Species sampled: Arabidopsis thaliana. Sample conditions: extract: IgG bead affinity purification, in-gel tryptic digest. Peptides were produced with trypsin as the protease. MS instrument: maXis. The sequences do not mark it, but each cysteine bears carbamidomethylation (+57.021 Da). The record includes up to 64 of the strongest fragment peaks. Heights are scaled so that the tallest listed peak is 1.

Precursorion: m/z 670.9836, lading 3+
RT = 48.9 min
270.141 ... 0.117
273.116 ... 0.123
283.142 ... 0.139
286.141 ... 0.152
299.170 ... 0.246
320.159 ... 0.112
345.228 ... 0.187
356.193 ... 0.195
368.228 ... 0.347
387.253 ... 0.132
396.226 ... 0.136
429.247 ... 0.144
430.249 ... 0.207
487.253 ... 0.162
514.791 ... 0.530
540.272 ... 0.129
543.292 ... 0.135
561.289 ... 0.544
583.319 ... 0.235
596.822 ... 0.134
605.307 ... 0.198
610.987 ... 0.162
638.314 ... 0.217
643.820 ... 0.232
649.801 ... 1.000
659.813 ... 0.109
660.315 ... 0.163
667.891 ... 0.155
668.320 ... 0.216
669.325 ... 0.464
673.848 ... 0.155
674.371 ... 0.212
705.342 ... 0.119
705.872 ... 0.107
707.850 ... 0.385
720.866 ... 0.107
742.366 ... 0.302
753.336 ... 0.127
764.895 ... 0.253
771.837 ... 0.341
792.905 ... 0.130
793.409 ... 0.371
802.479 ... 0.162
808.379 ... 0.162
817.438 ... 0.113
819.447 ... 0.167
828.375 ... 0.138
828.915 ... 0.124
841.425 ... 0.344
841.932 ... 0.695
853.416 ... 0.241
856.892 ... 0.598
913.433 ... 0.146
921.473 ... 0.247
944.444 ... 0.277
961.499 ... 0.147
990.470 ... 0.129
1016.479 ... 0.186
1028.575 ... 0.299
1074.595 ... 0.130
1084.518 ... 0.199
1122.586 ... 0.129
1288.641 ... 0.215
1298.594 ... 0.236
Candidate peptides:
1. NALGIDEPDAAAMHMEIGR (99%)
Mods: none
Molecular formula: C83H135N25O29S2
Calculated mass: 2009.9299 Da
Mass error: -0.5 ppm
Intensity explained: 27%
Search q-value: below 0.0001
Precursor neutral mass: 2009.929 Da
Matched peaks: 649.801 y_12++ | 856.892 y_16++ | 771.837 y_14++ | 742.366 y_6 | 944.444 y_8 | 299.170 b_3 | 1298.594 y_12 | 605.307 y_5 | 356.193 b_4 | 345.228 y_3 | 286.141 int GID | 913.433 y_17++ | 828.375 y_15++